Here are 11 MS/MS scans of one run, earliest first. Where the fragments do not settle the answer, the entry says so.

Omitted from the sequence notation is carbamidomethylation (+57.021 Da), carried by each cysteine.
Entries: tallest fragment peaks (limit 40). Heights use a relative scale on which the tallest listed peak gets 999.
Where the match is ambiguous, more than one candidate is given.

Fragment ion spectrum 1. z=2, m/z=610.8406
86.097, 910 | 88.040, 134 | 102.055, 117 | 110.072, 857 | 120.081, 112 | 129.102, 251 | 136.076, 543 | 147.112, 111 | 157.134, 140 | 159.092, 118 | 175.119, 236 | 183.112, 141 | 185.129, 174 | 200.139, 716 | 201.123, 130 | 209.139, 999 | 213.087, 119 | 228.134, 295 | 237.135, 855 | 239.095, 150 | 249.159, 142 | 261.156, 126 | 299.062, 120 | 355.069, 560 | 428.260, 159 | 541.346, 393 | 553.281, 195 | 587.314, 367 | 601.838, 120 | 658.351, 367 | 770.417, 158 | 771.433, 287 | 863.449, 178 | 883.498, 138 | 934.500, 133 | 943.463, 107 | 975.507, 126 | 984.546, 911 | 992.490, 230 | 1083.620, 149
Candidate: HVTINDLPVGR, very strong, 99%
Mods: none | Bonds covered: 7 of 10 | Protein: Peroxiredoxin / Thioredoxin peroxidase (QR46_0018, A0A132P0L8)
Ions assigned: L/I immonium at 86.097, D immonium at 88.040, H immonium at 110.072, y1 at 175.119, internal-VT-H2O at 183.112, internal-IN-CO at 200.139, internal-VT at 201.123, a2 at 209.139, internal-IN at 228.134, b2 at 237.135, y4 at 428.260, y5 at 541.346, precursor-H2O++ at 601.838, y7 at 770.417, y8 at 883.498, y9 at 984.546, y10 at 1083.620
Probable co-eluting peptide: IATYLAPESVR [z=2] - b2 at 185.129, y5 at 587.314, y6 at 658.351, y7 at 771.433, y8 at 934.500

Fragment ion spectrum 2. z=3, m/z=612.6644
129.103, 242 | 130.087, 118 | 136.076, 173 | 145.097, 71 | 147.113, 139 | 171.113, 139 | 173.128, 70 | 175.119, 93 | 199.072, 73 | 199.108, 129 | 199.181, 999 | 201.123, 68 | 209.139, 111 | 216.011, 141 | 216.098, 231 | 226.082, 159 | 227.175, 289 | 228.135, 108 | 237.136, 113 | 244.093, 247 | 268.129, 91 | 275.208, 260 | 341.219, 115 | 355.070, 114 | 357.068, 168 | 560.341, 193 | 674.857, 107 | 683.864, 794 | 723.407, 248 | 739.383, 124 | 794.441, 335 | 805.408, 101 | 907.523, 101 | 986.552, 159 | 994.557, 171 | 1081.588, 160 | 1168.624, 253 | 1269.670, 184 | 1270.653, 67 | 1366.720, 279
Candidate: IINEPTSSSIAYGLDKK, very strong, 99%
Mods: none | Bonds covered: 13 of 16 | Protein: Bip/Heat shock protein 70 / Zinc finger/ C3HC4 type (QR46_0237, A0A132P0C8)
Ions assigned: y1-H2O at 129.103, y1-NH3 at 130.087, Y immonium at 136.076, y1 at 147.113, internal-GL at 171.113, internal-SI-CO at 173.128, internal-PT at 199.108, a2 at 199.181, internal-SI at 201.123, internal-NE-CO at 216.098, internal-NE-H2O at 226.082, b2 at 227.175, internal-IN at 228.135, internal-NE at 244.093, y2 at 275.208, b3 at 341.219, y5 at 560.341, y13-H2O++ at 674.857, y13++ at 683.864, y6 at 723.407, y14-H2O++ at 739.383, y7 at 794.441, y15++ at 805.408, y8 at 907.523, y9 at 994.557, y10 at 1081.588, y11 at 1168.624, y12 at 1269.670, y13 at 1366.720

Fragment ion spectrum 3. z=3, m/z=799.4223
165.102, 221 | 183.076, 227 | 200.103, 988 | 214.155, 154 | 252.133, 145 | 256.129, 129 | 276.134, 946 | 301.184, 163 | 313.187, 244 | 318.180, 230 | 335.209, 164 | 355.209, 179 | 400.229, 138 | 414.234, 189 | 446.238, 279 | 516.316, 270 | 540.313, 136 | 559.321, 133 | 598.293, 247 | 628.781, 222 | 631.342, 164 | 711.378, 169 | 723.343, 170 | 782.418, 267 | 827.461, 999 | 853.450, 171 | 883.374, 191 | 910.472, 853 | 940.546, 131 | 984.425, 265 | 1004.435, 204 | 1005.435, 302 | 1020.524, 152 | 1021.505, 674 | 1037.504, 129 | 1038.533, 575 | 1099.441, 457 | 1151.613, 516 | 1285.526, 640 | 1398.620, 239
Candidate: EGLM[Oxidation]TTVHAVTATQLPVDGPSKK, weak, 60%
Ions assigned: y8++ at 414.234, y5 at 516.316, y6 at 631.342, y8 at 827.461, y9 at 940.546, b10-H2O at 1037.504
Probable co-eluting peptide: AQIWDTCGQESFR [z=2] - b2 at 200.103, b3 at 313.187, y6 at 723.343, y7 at 883.374, y8 at 984.425, y9 at 1099.441, y10 at 1285.526

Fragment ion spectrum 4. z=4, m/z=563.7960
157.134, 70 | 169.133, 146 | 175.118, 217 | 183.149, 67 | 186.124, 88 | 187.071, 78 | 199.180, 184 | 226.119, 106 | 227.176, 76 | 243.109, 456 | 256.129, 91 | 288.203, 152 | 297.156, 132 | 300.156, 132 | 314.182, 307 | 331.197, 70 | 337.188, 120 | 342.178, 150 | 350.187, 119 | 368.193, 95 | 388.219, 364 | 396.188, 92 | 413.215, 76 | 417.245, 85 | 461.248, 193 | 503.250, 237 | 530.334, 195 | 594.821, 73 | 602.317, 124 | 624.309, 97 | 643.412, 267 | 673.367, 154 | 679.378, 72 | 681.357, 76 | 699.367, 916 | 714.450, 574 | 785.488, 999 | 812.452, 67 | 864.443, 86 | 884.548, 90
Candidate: EGLMTTVHAVTATQLPVDGPSK, strong, 90%
Mods: none | Bonds covered: 8 of 21 | Protein: Glyceraldehyde-3-phosphate dehydrogenase (QR46_3453, A0A132NR14)
Ions assigned: b2 at 187.071, b3 at 300.156, y3 at 331.197, y7++ at 350.187, y4 at 388.219, y5 at 503.250, y6 at 602.317, y7-H2O at 681.357, y7 at 699.367, y8 at 812.452

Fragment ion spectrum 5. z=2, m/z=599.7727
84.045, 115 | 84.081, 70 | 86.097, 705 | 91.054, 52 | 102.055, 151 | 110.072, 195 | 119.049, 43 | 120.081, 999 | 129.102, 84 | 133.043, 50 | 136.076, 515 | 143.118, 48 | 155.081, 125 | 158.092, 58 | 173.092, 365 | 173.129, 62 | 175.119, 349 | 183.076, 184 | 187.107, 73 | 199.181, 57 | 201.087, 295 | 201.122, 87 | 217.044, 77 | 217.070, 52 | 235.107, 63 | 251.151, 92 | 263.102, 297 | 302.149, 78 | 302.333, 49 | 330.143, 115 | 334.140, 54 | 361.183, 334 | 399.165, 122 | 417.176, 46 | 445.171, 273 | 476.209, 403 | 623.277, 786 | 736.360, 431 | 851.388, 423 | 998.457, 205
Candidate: EAFDLFDADR, very strong, 99%
Mods: none | Bonds covered: 7 of 9 | Protein: Caltractin (QR46_4256, A0A132NP23)
Ions assigned: E-H2O immonium at 84.045, L/I immonium at 86.097, a1 at 102.055, F immonium at 120.081, y1-NH3 at 158.092, a2 at 173.092, y1 at 175.119, b2-H2O at 183.076, b2 at 201.087, internal-FD-CO at 235.107, internal-FD at 263.102, b3-H2O at 330.143, internal-AFD at 334.140, y3 at 361.183, b4-H2O at 445.171, y4 at 476.209, y5 at 623.277, y6 at 736.360, y7 at 851.388, y8 at 998.457

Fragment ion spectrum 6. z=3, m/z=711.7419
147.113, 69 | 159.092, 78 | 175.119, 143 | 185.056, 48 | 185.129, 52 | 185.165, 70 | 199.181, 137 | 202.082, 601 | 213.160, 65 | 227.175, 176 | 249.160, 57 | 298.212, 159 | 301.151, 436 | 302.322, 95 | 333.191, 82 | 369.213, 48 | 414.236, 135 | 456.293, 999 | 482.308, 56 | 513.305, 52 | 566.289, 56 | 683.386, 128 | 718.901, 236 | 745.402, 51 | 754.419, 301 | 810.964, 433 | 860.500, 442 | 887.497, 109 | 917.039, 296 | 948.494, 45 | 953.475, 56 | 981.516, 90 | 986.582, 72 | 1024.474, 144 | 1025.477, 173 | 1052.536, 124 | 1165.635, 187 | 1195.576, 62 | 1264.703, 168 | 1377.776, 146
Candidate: SNVIVLAATNRPNVIDPALR, very strong, 99%
Mods: none | Bonds covered: 10 of 19
Ions assigned: y1 at 175.119, b2-NH3 at 185.056, internal-LA at 185.129, internal-VI-CO at 185.165, b2 at 202.082, internal-VI at 213.160, b3 at 301.151, b4 at 414.236, y4 at 456.293, b5 at 513.305, y12++ at 683.386, y13++ at 718.901, y14++ at 754.419, y15++ at 810.964, y16++ at 860.500, y17++ at 917.039, y11 at 1264.703

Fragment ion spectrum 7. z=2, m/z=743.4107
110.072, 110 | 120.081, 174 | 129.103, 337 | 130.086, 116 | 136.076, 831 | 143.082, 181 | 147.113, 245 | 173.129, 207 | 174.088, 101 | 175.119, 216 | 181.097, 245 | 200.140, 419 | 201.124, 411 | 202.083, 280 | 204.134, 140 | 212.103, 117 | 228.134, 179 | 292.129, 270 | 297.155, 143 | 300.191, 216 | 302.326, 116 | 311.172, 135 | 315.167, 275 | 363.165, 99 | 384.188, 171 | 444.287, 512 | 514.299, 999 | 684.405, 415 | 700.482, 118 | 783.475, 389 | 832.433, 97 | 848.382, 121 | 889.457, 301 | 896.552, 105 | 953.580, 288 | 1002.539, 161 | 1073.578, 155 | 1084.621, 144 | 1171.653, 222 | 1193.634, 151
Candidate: NSLSMGIVGLPNVGK, very strong, 99%
Mods: none | Bonds covered: 10 of 14 | Protein: Obg-like ATPase 1 (QR46_3360, A0A132NRB9)
Ions assigned: y1-H2O at 129.103, y1-NH3 at 130.086, y1 at 147.113, internal-SL-CO at 173.129, a2 at 174.088, internal-SL at 201.124, b2 at 202.083, y2 at 204.134, internal-PN at 212.103, b3-H2O at 297.155, internal-PNV at 311.172, b3 at 315.167, b4-H2O at 384.188, y5 at 514.299, y7 at 684.405, y8 at 783.475, y9 at 896.552, y10 at 953.580, y11 at 1084.621, y12 at 1171.653

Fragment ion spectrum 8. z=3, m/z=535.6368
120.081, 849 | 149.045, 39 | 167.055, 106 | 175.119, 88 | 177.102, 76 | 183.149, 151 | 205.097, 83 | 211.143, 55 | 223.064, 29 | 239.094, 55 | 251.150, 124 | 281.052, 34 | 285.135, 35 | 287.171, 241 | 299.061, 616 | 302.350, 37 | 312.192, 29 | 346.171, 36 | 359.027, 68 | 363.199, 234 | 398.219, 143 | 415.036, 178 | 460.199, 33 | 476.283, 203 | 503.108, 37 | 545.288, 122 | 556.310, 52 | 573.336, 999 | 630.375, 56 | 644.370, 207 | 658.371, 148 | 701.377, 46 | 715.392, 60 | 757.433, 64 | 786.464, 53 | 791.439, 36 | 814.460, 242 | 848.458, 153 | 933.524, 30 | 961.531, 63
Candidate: LHFFLVGFAPLTSR, very strong, 99%
Mods: none | Bonds covered: 11 of 13 | Protein: Tubulin beta chain (QR46_4886, A0A132NM57)
Ions assigned: F immonium at 120.081, y1 at 175.119, internal-GF-CO at 177.102, internal-PL-CO at 183.149, internal-GF at 205.097, internal-PL at 211.143, b2 at 251.150, internal-HF at 285.135, y5++ at 287.171, internal-PLT at 312.192, y3-NH3 at 346.171, y3 at 363.199, b3 at 398.219, y4 at 476.283, b4 at 545.288, y5-NH3 at 556.310, y5 at 573.336, a5 at 630.375, y6 at 644.370, b5 at 658.371, b6 at 757.433, a7 at 786.464, y7 at 791.439, b7 at 814.460, y8 at 848.458, b8 at 961.531

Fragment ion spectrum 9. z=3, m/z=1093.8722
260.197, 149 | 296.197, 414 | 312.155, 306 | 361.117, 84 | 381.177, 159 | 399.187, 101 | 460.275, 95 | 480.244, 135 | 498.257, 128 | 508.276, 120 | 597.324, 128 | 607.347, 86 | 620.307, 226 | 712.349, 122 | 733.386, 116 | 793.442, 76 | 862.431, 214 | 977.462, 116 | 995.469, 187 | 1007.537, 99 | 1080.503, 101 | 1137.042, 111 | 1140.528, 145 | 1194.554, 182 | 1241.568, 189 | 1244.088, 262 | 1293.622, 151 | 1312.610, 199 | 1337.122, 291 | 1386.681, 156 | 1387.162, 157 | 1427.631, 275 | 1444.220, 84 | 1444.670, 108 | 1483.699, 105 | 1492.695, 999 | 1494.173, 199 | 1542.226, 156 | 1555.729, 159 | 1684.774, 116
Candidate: VPVPDVSVVDLTCTLEKDATYDEICAEIK, very strong, 99%
Mods: only the fixed ones | Bonds covered: 21 of 28 | Protein: Glyceraldehyde-3-phosphate dehydrogenase (QR46_3453, A0A132NR14)
Ions assigned: y2 at 260.197, b3 at 296.197, internal-VPD at 312.155, internal-CAE at 361.117, internal-PDVS at 399.187, y4 at 460.275, internal-PDVSV at 498.257, b5 at 508.276, internal-PDVSVV at 597.324, b6 at 607.347, y5 at 620.307, y6 at 733.386, b8 at 793.442, y7 at 862.431, y8 at 977.462, y26+++ at 995.469, b10 at 1007.537, y18++ at 1080.503, y19++ at 1137.042, y9 at 1140.528, y20++ at 1194.554, y10 at 1241.568, y21++ at 1244.088, y22++ at 1293.622, y11 at 1312.610, y23++ at 1337.122, y24++ at 1386.681, y12 at 1427.631, y26-H2O++ at 1483.699, y26++ at 1492.695, y27++ at 1542.226, y13 at 1555.729, y14 at 1684.774

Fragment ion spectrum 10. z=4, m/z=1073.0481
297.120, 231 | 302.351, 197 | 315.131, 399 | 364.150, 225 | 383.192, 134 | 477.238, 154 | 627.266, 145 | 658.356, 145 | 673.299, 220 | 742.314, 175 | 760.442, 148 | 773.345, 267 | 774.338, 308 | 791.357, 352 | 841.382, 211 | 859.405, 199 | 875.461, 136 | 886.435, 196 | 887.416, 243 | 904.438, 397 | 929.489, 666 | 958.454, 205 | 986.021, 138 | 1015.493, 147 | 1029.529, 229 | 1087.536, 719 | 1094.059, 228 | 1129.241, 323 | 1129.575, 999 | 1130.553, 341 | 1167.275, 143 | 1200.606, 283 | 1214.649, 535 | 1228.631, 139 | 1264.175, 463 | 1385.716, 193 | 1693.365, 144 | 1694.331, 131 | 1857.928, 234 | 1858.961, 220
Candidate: ENALSEFIPTSSWNSVVGLAESIPDIFGKLPDDIEGSAKR, strong, 90%
Mods: none | Bonds covered: 15 of 39
Ions assigned: b3-H2O at 297.120, b3 at 315.131, internal-SEF at 364.150, b6-NH3 at 627.266, internal-PDIFGK at 658.356, y7 at 760.442, b7-H2O at 773.345, b7-NH3 at 774.338, b7 at 791.357, y8 at 875.461, b8-H2O at 886.435, b8-NH3 at 887.416, b8 at 904.438, y17++ at 929.489, y18++ at 986.021, y19++ at 1029.529, y10 at 1087.536, y20++ at 1094.059, y32+++ at 1129.241, y21++ at 1129.575, y11 at 1200.606, y23++ at 1214.649, y24++ at 1264.175, y13 at 1385.716, y32++ at 1693.365

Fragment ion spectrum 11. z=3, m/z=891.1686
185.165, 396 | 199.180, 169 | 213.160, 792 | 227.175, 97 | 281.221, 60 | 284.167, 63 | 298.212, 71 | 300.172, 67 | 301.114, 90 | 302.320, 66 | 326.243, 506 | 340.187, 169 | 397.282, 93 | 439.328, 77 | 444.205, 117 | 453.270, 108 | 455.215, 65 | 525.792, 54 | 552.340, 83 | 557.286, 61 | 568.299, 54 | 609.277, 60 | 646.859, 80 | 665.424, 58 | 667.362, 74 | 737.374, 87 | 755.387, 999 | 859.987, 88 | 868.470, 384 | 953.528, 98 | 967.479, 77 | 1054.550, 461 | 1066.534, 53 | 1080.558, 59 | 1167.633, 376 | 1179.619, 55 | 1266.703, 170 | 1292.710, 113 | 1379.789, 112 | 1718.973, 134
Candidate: LVLIANDVDPLELVLWLPTLCHK, very strong, 99%
Mods: only the fixed ones | Bonds covered: 12 of 22
Ions assigned: a2 at 185.165, internal-LI-CO at 199.180, b2 at 213.160, internal-LI at 227.175, internal-LIA at 298.212, internal-LW at 300.172, internal-AND at 301.114, b3 at 326.243, internal-PLE at 340.187, internal-VLIA at 397.282, b4 at 439.328, y3 at 444.205, internal-PLEL at 453.270, internal-DPLE at 455.215, internal-PLELV at 552.340, y4 at 557.286, internal-PTLCH at 609.277, internal-PLELVL at 665.424, y6-H2O at 737.374, y6 at 755.387, y14++ at 859.987, y7 at 868.470, b9 at 953.528, y8 at 1054.550, y9 at 1167.633, y10 at 1266.703, b12 at 1292.710, y11 at 1379.789, y14 at 1718.973

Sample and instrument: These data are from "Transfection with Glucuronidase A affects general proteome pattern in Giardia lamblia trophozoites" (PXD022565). The sample was taken from Giardia duodenalis assemblage B. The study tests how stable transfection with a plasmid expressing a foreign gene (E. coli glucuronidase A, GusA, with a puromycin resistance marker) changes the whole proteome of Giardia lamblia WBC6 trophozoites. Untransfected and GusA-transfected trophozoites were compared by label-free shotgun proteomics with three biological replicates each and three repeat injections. Recorded for this sample: strain: WBC6; material: trophozoites; genotype: wild type (untransfected); medium: modified TYI-S-33. The proteins had been digested by trypsin. Instrument = Q Exactive HF; fragmentation = HCD.